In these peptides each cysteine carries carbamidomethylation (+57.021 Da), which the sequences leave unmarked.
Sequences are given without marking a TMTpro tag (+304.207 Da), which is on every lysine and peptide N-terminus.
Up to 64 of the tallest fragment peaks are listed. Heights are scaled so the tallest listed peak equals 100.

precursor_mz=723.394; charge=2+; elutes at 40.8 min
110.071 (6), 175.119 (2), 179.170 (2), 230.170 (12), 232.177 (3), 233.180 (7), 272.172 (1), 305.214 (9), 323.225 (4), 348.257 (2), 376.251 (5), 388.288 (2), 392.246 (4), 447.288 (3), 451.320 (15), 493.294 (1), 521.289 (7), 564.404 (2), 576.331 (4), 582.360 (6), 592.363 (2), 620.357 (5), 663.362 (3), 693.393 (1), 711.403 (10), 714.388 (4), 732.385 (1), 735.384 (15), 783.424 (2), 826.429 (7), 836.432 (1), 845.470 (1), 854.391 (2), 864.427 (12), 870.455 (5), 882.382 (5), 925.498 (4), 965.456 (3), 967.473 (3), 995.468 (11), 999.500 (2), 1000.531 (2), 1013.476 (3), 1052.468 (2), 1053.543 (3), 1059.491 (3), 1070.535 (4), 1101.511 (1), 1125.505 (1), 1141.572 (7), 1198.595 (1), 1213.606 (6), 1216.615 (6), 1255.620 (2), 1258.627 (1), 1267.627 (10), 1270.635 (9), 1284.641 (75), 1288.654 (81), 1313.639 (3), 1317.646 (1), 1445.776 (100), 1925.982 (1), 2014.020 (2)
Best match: SEVDEMK - 99%
Mods: only the fixed ones | Elemental formula: C49[13C]14H106N10[15N]4O21S | Calculated mass: 1444.7729 Da | Share of listed intensity explained: 41% | Backbone bonds with an ion: 6 of 6 | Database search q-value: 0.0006 | From protein: Intraflagellar transport protein 81 homolog (Ift81, P83829) | Protein's organism: Rattus norvegicus | Order taken from the database: none
Marked peaks:
110.071 6 ?
175.119 2 ?
179.170 2 ?
230.170 12 ?
232.177 3 ?
233.180 7 ?
272.172 1 ?
305.214 9 tag ion
323.225 4 ?
348.257 2 ?
376.251 5 ?
388.288 2 ?
392.246 4 b1
447.288 3 ?
451.320 15 y1
493.294 1 a2
521.289 7 b2
564.404 2 ?
576.331 4 ?
582.360 6 y2
592.363 2 a3
620.357 5 b3
663.362 3 ?
693.393 1 y3-H2O
711.403 10 y3
714.388 4 p-H2O(2+)
732.385 1 ?
735.384 15 b4
783.424 2 ?
826.429 7 y4
836.432 1 a5
845.470 1 ?
854.391 2 ?
864.427 12 b5
870.455 5 ?
882.382 5 ?
925.498 4 y5
965.456 3 ?
967.473 3 a6
995.468 11 b6
999.500 2 ?
1000.531 2 ?
1013.476 3 ?
1052.468 2 ?
1053.543 3 ?
1059.491 3 ?
1070.535 4 ?
1101.511 1 ?
1125.505 1 ?
1141.572 7 ?
1198.595 1 ?
1213.606 6 ?
1216.615 6 ?
1255.620 2 ?
1258.627 1 ?
1267.627 10 ?
1270.635 9 ?
1284.641 75 ?
1288.654 81 ?
1313.639 3 ?
1317.646 1 ?
1445.776 100 p
1925.982 1 ?
2014.020 2 ?

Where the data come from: The biological source of the sample is Rattus norvegicus. Sample conditions: material: hippocampus; time: aged (70 weeks old at start); tmt mix: ethanol gavage and water gavage rats; fraction: 14. Proteolytic enzyme: trypsin. Acquisition instrument: Q Exactive HF.